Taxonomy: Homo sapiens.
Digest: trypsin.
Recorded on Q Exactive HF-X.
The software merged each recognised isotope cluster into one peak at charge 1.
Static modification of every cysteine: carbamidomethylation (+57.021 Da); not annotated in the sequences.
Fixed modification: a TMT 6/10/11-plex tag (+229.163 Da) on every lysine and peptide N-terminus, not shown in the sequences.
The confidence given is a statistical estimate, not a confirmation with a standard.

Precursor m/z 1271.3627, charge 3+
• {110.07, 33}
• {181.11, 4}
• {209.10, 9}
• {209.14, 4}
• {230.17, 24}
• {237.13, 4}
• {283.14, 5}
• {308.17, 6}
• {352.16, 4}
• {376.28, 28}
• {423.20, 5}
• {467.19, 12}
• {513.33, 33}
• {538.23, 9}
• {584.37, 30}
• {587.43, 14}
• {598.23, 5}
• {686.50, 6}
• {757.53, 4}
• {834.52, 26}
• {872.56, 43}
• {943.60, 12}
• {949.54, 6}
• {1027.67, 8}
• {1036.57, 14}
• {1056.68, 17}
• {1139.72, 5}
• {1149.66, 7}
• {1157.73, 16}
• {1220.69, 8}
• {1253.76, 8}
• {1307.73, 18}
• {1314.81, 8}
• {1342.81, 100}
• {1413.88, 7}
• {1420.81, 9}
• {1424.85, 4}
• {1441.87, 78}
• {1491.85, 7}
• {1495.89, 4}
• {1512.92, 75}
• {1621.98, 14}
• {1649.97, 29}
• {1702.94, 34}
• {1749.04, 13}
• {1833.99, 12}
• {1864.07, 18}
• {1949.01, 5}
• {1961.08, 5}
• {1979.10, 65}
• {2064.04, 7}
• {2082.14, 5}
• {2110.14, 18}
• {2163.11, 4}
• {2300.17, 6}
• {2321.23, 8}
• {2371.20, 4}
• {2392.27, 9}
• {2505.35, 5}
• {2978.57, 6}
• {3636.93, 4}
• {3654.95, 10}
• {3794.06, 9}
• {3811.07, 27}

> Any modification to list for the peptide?
Negative.

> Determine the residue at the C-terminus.
Lysine [K].

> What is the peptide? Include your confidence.
* KVADALTNAVAHVDDMPNALSALSDLHAHK, confident, 99%

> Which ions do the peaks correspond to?
H immonium (110.07); AH-CO internal (181.11); AH internal (209.10); HV-CO internal (209.14); intact tag (230.17); HV internal (237.13); PNA internal (283.14); VAH internal (308.17); HVD internal (352.16); y1 (376.28); AHVD internal (423.20); HVDD internal (467.19); y2 (513.33); y3 (584.37); b1 (587.43); b2 (686.50); b3 (757.53); y5 (834.52); b4 (872.56); b5 (943.60); y6 (949.54); y7 (1036.57); b6 (1056.68); b7-H2O (1139.72); y8 (1149.66); b7 (1157.73); y9 (1220.69); b8-H2O (1253.76); y10 (1307.73); a9 (1314.81); b9 (1342.81); a10 (1413.88); y11 (1420.81); b10-NH3 (1424.85); b10 (1441.87); y12 (1491.85); b11-NH3 (1495.89); b11 (1512.92); a12 (1621.98); b12 (1649.97); y14 (1702.94); b13 (1749.04); y15 (1833.99); b14 (1864.07); y16 (1949.01); b15-H2O (1961.08); b15 (1979.10); y17 (2064.04); a16 (2082.14); b16 (2110.14); y18 (2163.11); y19 (2300.17); b18 (2321.23); y20 (2371.20); b19 (2392.27); b20 (2505.35); b25 (2978.57)

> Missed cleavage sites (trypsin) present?
Missed sites: 1, after K1.

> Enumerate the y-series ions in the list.
y1, y2, y3, y5, y6, y7, y8, y9, y10, y11, y12, y14, y15, y16, y17, y18, y19 and y20.

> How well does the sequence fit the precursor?
The computed m/z is 1271.3626; the error is therefore +0.1 ppm.